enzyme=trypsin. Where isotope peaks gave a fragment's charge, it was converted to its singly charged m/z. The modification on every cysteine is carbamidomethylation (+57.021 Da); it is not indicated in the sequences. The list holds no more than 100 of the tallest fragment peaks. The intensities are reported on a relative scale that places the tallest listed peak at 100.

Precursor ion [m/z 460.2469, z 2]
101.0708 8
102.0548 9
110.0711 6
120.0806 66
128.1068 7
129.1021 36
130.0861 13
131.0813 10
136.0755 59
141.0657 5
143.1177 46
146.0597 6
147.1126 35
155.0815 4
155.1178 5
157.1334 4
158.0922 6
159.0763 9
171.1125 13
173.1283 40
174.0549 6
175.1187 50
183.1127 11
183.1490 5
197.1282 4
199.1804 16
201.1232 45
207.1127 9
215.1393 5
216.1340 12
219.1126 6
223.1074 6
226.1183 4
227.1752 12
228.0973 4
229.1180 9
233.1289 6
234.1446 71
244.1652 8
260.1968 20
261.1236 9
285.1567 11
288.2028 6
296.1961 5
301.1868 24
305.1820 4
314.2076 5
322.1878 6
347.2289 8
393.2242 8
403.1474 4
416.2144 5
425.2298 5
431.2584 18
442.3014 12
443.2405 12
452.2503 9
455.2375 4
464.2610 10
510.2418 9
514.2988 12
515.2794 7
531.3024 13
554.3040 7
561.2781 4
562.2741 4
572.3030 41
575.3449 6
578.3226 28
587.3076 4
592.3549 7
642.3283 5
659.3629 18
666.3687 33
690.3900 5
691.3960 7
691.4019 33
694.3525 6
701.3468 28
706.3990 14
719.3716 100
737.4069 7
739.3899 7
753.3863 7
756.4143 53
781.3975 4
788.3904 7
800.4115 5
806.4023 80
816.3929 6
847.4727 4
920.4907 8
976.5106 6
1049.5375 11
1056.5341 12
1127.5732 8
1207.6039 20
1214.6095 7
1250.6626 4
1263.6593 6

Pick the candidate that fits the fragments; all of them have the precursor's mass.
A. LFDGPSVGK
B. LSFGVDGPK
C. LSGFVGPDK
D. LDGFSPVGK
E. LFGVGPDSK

B, namely LSFGVDGPK. Matches among the b and y ions: 2 for A, 9 for B, 6 for C, 3 for D and 3 for E.

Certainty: high, 99%
Ions assigned:
imm. F: 120.0806
y1-H2O: 129.1021
y1-NH3: 130.0861
y1: 147.1126
a2: 173.1283
b2-H2O: 183.1127
b2: 201.1232
y2: 244.1652
y3: 301.1868
y4: 416.2144
y5: 515.2794
y6: 572.3030
y7: 719.3716
y8-H2O: 788.3904
y8: 806.4023